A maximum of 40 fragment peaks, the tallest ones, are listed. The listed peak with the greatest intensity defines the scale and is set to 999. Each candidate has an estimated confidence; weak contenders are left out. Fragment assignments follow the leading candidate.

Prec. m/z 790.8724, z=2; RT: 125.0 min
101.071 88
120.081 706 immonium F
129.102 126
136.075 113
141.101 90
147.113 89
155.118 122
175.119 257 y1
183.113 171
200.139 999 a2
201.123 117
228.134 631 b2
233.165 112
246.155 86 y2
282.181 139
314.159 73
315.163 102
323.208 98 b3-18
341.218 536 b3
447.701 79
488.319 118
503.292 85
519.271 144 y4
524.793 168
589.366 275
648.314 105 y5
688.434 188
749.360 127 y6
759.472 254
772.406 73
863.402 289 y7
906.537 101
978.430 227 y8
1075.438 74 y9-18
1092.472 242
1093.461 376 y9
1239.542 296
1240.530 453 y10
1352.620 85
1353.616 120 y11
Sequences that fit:
1. NLLFN(deam)DNTEC(cam)LAR	0.95
Chemical formula: C66H105N19O24S | Theoretical neutral mass: 1579.7301 Da | Matched intensity: 61% | From protein: Lactotransferrin (LTF, P02788)

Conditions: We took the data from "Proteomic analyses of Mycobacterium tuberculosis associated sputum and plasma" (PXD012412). Organisms in this study: Mycobacterium tuberculosis and Homo sapiens. Proteomic survey of sputum and blood plasma from people with active tuberculosis, latent tuberculosis and healthy individuals, aiming to find biomarkers that distinguish infection outcomes. Sample conditions: extract: FASP tryptic digest. The protease here was trypsin. The instrument was Q Exactive, and the fragmentation method was HCD.